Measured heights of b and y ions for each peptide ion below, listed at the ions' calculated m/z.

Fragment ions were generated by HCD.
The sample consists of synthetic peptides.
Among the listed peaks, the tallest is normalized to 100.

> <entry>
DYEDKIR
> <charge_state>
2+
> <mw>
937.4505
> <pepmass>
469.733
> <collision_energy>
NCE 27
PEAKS
823.431:2% <y(6)>
764.346:3% <b(6)>
660.367:100% <y(5)>
531.325:50% <y(4)>
523.167:3% <b(4)>
416.298:24% <y(3)>
412.219:60% <y(6)²⁺>
408.140:7% <b(3)>
330.687:11% <y(5)²⁺>
288.203:9% <y(2)>
279.098:28% <b(2)>
266.166:1% <y(4)²⁺>
175.119:14% <y(1)>

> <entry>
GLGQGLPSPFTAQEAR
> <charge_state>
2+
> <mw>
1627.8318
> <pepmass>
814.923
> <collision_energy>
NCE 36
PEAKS
1458.734:1% <y(14)>
1273.654:10% <y(12)>
1216.632:3% <y(11)>
1103.548:100% <y(10)>
1006.495:6% <y(9)>
919.463:14% <y(8)>
822.410:2% <y(7)>
675.342:6% <y(6)>
574.294:4% <y(5)>
552.278:1% <y(10)²⁺>
526.298:1% <b(6)>
503.751:1% <y(9)²⁺>
503.257:2% <y(4)>
460.235:3% <y(8)²⁺>
413.214:2% <b(5)>
375.199:1% <y(3)>
356.193:1% <b(4)>
246.156:8% <y(2)>
228.134:7% <b(3)>
175.119:5% <y(1)>
171.113:9% <b(2)>

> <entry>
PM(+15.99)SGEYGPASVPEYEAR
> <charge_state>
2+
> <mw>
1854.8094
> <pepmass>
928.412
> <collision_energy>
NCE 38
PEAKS
1611.729:13% <y(15)>
1524.697:7% <y(14)>
1467.675:5% <y(13)>
1338.632:38% <y(12)>
1175.569:82% <y(11)>
1118.548:60% <y(10)>
1021.495:9% <y(9)>
950.458:24% <y(8)>
906.366:1% <b(9)>
863.426:18% <y(7)>
764.357:100% <y(6)>
738.276:3% <b(7)>
681.255:4% <b(6)>
667.305:4% <y(5)>
538.262:25% <y(4)>
518.192:20% <b(5)>
389.149:9% <b(4)>
375.199:6% <y(3)>
332.127:15% <b(3)>
246.156:40% <y(2)>
245.095:59% <b(2)>
175.119:18% <y(1)>

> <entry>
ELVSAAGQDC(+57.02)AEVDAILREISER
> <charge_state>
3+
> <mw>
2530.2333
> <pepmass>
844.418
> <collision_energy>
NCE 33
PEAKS
1300.722:28% <y(11)>
1145.061:30% <y(21)²⁺>
1095.526:92% <y(20)²⁺>
1086.627:11% <y(9)>
1052.010:39% <y(19)²⁺>
1016.492:89% <y(18)²⁺>
980.973:100% <y(17)²⁺>
952.463:16% <y(16)²⁺>
888.433:37% <y(15)²⁺>
830.920:37% <y(14)²⁺>
750.904:9% <y(13)²⁺>
715.386:11% <y(12)²⁺>
650.865:20% <y(11)²⁺>
543.817:24% <y(9)²⁺>
504.278:7% <y(4)>
342.202:10% <b(3)>
243.134:61% <b(2)>
175.119:16% <y(1)>

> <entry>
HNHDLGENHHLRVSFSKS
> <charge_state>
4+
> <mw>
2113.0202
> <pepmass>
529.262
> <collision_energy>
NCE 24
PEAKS
805.924:6% <y(14)²⁺>
803.343:7% <b(7)>
749.381:36% <y(13)²⁺>
670.333:71% <b(17)³⁺>
659.661:54% <y(17)³⁺>
656.349:14% <y(11)²⁺>
627.635:50% <b(16)³⁺>
621.647:75% <y(16)³⁺>
599.328:11% <y(10)²⁺>
598.624:15% <b(15)³⁺>
596.256:8% <b(10)²⁺>
575.960:15% <y(15)³⁺>
549.601:5% <b(14)³⁺>
537.618:100% <y(14)³⁺>
530.799:35% <y(9)²⁺>
527.726:17% <b(9)²⁺>
504.195:46% <b(4)>
499.923:11% <y(13)³⁺>
487.568:8% <b(12)³⁺>
462.269:15% <y(8)²⁺>
459.197:10% <b(8)²⁺>
437.902:32% <y(11)³⁺>
402.175:18% <b(7)²⁺>
399.888:10% <y(10)³⁺>
389.168:6% <b(3)>
337.654:15% <b(6)²⁺>
309.143:31% <b(5)²⁺>
252.601:32% <b(4)²⁺>
252.109:41% <b(2)>
234.145:5% <y(2)>
161.092:5% <y(3)²⁺>
106.050:39% <y(1)>

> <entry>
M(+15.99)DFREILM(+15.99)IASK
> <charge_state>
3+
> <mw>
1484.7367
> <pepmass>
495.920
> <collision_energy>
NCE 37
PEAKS
1068.485:4% <b(8)>
921.450:20% <b(7)>
808.366:28% <b(6)>
695.282:40% <b(5)>
678.385:18% <y(6)>
669.858:6% <y(11)²⁺>
612.344:10% <y(10)²⁺>
565.301:36% <y(5)>
538.810:4% <y(9)²⁺>
461.229:6% <b(7)²⁺>
418.266:50% <y(4)>
410.138:2% <b(3)>
404.687:6% <b(6)²⁺>
348.145:14% <b(5)²⁺>
339.696:2% <y(6)²⁺>
305.182:85% <y(3)>
283.623:3% <b(4)²⁺>
263.070:7% <b(2)>
234.145:100% <y(2)>
147.113:67% <y(1)>

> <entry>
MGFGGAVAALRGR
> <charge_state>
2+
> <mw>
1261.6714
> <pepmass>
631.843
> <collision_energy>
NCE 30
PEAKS
1031.546:31% <b(11)>
927.548:43% <y(10)>
742.468:68% <y(7)>
691.323:26% <b(8)>
643.400:70% <y(6)>
620.286:41% <b(7)>
572.363:23% <y(5)>
566.323:86% <y(12)²⁺>
537.812:93% <y(11)²⁺>
464.278:52% <y(10)²⁺>
336.138:40% <b(3)>
232.140:50% <y(2)>
189.069:33% <b(2)>
175.119:100% <y(1)>

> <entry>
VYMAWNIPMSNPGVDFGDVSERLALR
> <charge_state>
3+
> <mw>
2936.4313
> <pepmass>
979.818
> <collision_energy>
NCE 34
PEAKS
1262.685:18% <y(11)>
1237.118:7% <y(22)²⁺>
1087.057:12% <y(20)²⁺>
1030.515:100% <y(19)²⁺>
943.568:19% <y(8)>
916.469:8% <y(17)²⁺>
878.423:9% <b(7)>
872.952:6% <y(16)²⁺>
815.931:16% <y(15)²⁺>
765.339:7% <b(6)>
738.894:3% <y(13)²⁺>
651.296:4% <b(5)>
631.846:33% <y(11)²⁺>
628.425:5% <y(5)>
472.288:3% <y(8)²⁺>
465.217:13% <b(4)>
394.180:25% <b(3)>
359.240:2% <y(3)>
263.139:54% <b(2)>
175.119:27% <y(1)>

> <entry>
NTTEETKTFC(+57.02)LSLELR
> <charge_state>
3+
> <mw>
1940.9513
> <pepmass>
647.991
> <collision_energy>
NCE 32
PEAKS
1496.778:3% <y(12)>
1367.735:5% <y(11)>
1266.688:11% <y(10)>
1212.520:1% <b(10)>
1138.593:66% <y(9)>
1037.545:49% <y(8)>
914.461:4% <y(15)²⁺>
905.421:6% <b(8)>
890.476:57% <y(7)>
863.938:53% <y(14)²⁺>
813.414:34% <y(13)²⁺>
748.893:18% <y(12)²⁺>
730.446:48% <y(6)>
684.371:34% <y(11)²⁺>
633.847:22% <y(10)²⁺>
617.362:100% <y(5)>
530.330:34% <y(4)>
526.748:1% <b(9)²⁺>
519.276:2% <y(8)²⁺>
445.742:3% <y(7)²⁺>
417.246:22% <y(3)>
317.146:2% <b(3)>
309.184:1% <y(5)²⁺>
288.203:49% <y(2)>
216.098:54% <b(2)>
175.119:25% <y(1)>

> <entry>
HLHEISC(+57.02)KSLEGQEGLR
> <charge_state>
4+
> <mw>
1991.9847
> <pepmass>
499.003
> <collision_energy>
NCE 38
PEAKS
988.506:29% <y(9)>
901.474:18% <y(8)>
788.390:30% <y(7)>
717.368:19% <b(6)>
659.347:66% <y(6)>
630.336:21% <b(5)>
602.326:24% <y(5)>
546.766:13% <b(9)²⁺>
517.252:62% <b(4)>
503.250:5% <b(8)²⁺>
474.267:91% <y(4)>
388.209:37% <b(3)>
359.188:13% <b(6)²⁺>
345.224:99% <y(3)>
315.672:16% <b(5)²⁺>
288.203:8% <y(2)>
259.130:28% <b(4)²⁺>
251.150:96% <b(2)>
194.608:14% <b(3)²⁺>
175.119:100% <y(1)>
173.089:13% <b(4)³⁺>